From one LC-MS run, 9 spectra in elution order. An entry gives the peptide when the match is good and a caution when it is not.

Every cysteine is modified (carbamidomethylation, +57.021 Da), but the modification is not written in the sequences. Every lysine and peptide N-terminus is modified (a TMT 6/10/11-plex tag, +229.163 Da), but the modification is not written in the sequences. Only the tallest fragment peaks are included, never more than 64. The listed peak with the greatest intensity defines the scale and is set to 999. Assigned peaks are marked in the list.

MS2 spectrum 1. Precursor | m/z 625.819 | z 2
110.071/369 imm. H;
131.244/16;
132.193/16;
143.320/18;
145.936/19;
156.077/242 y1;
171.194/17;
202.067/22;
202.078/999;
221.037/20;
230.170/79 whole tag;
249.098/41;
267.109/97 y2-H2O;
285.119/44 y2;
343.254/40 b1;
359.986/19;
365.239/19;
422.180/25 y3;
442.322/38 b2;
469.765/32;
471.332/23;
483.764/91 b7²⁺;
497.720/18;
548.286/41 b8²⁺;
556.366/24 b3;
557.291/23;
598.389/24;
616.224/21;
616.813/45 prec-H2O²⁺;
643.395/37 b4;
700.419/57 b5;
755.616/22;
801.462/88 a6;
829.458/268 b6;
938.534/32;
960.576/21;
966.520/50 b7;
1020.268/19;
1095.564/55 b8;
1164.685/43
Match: LVNSGEHEH, probability 98%
Mods: only the fixed ones | Theoretical neutral mass: 1249.6254 Da | Bonds covered: 8 of 8 | Observed mass: 1249.623 Da | Order not shown by the fragments: none

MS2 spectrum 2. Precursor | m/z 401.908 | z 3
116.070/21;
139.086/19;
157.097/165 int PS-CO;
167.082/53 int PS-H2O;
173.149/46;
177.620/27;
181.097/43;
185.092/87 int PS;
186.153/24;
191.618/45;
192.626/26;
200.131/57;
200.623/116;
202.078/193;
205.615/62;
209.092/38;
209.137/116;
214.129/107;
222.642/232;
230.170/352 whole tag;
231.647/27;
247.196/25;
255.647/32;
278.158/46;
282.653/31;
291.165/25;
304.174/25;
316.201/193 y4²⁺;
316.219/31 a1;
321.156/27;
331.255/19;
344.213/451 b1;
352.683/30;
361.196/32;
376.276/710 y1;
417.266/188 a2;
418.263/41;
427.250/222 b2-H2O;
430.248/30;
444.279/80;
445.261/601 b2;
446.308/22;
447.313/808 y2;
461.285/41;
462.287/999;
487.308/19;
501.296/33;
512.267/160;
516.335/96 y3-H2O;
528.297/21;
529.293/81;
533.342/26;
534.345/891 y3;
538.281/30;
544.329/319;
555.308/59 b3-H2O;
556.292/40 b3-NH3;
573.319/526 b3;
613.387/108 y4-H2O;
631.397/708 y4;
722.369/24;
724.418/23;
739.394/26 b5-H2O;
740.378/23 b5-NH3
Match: NTQPSAK, probability 95%
Mods: only the fixed ones | Theoretical neutral mass: 1202.7025 Da | Bonds covered: 6 of 6 | Observed mass: 1202.702 Da | Order not shown by the fragments: none

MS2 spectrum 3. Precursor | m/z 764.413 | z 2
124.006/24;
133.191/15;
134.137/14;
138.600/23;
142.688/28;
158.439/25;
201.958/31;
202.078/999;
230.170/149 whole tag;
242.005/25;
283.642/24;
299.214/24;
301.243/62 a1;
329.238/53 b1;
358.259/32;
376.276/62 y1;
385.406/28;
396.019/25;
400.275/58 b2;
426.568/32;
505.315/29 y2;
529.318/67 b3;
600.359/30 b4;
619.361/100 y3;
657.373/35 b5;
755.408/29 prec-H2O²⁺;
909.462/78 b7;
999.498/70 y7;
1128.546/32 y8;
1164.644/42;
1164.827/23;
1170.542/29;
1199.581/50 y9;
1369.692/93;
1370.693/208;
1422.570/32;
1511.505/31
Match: VAEAGHDNEK, probability 98%
Mods: only the fixed ones | Theoretical neutral mass: 1526.8095 Da | Bonds covered: 8 of 9 | Observed mass: 1526.811 Da | Order not shown by the fragments: H6-D7

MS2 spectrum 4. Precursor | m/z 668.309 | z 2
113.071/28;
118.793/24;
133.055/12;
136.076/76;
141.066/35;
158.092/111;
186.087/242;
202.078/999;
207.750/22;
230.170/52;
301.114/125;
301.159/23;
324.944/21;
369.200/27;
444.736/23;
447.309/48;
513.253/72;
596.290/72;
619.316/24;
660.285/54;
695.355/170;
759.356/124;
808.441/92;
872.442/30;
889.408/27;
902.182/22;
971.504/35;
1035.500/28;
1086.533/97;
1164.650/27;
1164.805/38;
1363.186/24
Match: none found
Observed mass: 1334.603 Da

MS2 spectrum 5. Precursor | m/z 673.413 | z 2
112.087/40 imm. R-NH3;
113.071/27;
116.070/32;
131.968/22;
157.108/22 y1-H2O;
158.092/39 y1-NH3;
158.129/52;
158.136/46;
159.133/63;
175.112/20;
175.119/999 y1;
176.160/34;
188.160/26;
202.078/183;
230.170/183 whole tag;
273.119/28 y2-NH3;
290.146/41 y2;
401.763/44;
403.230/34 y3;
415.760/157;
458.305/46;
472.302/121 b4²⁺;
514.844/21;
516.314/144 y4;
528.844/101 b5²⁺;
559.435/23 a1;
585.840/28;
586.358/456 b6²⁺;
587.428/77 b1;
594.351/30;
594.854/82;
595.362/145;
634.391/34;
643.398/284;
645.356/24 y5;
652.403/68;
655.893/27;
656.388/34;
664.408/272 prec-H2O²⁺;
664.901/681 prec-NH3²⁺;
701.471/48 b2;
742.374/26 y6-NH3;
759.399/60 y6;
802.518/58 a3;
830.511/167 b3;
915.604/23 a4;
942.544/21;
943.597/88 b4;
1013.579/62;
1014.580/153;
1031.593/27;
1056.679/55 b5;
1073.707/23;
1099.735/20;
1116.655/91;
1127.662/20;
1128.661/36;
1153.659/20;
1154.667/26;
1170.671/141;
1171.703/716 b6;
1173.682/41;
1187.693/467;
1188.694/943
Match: KNEILDR, probability 95%
Mods: only the fixed ones | Theoretical neutral mass: 1344.8131 Da | Bonds covered: 6 of 6 | Observed mass: 1344.811 Da | Order not shown by the fragments: none

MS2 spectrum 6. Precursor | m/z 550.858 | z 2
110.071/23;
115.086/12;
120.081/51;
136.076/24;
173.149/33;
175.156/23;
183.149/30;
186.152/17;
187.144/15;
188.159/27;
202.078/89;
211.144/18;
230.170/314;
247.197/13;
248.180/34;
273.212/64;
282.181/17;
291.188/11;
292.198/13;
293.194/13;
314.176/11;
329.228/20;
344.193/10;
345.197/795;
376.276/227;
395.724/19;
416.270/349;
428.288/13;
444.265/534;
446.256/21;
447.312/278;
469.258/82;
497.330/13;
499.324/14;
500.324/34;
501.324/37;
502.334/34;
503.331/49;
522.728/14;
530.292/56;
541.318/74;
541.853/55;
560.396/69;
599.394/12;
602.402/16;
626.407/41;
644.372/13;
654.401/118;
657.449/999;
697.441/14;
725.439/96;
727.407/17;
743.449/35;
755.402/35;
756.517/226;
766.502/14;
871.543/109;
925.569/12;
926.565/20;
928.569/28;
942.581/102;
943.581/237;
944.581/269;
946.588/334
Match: unidentified
Observed mass: 1099.701 Da

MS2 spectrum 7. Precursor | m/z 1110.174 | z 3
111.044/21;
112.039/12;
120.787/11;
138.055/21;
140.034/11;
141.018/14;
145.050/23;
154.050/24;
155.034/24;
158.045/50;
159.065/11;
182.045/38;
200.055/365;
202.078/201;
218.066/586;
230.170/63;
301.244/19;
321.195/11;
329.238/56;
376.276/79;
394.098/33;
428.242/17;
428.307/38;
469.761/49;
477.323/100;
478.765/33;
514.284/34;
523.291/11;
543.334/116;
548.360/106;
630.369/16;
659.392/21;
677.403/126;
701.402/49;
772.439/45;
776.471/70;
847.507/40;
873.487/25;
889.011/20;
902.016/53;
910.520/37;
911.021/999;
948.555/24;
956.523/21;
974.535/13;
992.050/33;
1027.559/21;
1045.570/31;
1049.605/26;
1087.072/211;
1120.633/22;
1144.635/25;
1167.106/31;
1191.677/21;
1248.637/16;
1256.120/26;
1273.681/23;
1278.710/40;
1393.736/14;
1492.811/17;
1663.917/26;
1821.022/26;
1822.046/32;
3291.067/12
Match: no reliable match
Observed mass: 3327.500 Da

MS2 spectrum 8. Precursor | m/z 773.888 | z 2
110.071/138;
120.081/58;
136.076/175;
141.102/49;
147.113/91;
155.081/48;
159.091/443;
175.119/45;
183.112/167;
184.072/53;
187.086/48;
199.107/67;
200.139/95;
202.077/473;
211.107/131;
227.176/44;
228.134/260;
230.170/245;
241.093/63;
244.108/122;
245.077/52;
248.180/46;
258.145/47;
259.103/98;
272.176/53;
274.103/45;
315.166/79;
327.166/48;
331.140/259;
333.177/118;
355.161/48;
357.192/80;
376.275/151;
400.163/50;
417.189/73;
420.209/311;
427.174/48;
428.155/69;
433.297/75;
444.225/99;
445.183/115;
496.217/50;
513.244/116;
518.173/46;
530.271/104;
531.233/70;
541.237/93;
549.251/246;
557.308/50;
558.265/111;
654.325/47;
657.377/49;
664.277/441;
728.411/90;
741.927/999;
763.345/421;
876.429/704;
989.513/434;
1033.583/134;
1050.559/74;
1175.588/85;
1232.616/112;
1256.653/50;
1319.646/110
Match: none found
Observed mass: 1545.761 Da

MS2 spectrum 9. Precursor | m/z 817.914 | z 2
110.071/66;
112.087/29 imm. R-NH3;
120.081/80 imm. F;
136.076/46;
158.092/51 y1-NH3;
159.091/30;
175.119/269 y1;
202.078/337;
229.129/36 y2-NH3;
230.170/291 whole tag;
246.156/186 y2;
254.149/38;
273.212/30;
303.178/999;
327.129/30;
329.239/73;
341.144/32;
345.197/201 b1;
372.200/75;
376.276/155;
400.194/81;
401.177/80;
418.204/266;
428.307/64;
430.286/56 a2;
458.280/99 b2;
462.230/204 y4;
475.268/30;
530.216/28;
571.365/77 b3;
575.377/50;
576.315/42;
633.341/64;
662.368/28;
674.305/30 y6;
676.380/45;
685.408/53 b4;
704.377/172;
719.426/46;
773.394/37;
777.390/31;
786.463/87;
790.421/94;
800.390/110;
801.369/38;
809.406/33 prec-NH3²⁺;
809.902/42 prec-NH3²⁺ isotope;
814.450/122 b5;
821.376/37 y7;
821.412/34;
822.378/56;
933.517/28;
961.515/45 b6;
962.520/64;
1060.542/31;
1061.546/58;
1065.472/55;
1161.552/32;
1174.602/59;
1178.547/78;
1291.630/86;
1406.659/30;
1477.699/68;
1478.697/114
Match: DILNEFPDSEAR, probability 98%
Mods: only the fixed ones | Theoretical neutral mass: 1633.8151 Da | Bonds covered: 9 of 11 | Observed mass: 1633.813 Da | Order not shown by the fragments: P7-D8, S9-E10

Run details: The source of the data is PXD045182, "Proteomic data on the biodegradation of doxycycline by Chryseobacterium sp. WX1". Source organism: Chryseobacterium sp. P567. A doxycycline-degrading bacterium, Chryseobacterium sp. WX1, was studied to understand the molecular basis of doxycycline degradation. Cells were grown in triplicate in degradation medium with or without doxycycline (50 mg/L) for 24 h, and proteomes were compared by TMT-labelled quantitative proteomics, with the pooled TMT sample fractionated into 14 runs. Recorded for this sample: strain: WX1; material: cells; time: 24 h; medium: doxycycline degradation medium. Proteins were subjected to digestion with trypsin. The measurements used Orbitrap Exploris 480 as the mass spectrometer and HCD for fragmentation.